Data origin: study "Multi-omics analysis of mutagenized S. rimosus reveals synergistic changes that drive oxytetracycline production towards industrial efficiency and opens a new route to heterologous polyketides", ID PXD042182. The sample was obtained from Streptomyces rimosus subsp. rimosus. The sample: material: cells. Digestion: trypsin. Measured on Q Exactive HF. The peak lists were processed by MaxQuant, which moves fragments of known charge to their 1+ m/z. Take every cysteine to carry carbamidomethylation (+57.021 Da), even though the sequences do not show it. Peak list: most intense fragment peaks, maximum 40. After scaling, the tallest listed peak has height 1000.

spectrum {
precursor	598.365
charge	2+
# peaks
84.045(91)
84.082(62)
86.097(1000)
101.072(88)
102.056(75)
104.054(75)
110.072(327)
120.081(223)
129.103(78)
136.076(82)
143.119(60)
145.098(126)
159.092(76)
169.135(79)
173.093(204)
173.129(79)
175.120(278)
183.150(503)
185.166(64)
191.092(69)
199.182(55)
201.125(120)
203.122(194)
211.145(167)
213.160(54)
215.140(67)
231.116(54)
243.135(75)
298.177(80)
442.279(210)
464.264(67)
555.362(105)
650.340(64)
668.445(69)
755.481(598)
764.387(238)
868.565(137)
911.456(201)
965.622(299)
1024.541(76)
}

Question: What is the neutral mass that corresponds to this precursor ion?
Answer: The neutral mass is 1194.715 Da, from (m/z − 1.00728) × 2.

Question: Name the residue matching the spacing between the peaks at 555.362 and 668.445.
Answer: The match is leucine or isoleucine (L/I): gap 113.083, residue mass 113.084.

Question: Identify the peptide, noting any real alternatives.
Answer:
1) MVPISLLPLGR - firm, 99%

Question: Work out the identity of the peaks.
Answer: 175.120: y1 | 442.279: y4 | 555.362: y5 | 668.445: y6 | 755.481: y7 | 868.565: y8 | 965.622: y9 | 231.116: b2 | 203.122: a2 | 173.129: internal-IS-CO | 183.150: internal-PI-CO | 201.125: internal-IS | 211.145: internal-PI | 298.177: internal-PIS | 86.097: L/I immonium | 104.054: M immonium

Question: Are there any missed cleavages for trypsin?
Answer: Zero missed sites.

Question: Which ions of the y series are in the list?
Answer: y1, y4, y5, y6, y7, y8 and y9.

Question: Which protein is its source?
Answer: Inner membrane protein YccF (yccF, A0ABY3Z418), residues 115 to 125.

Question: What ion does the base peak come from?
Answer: mz=86.097; ion=L/I immonium; description=the immonium ion of leucine or isoleucine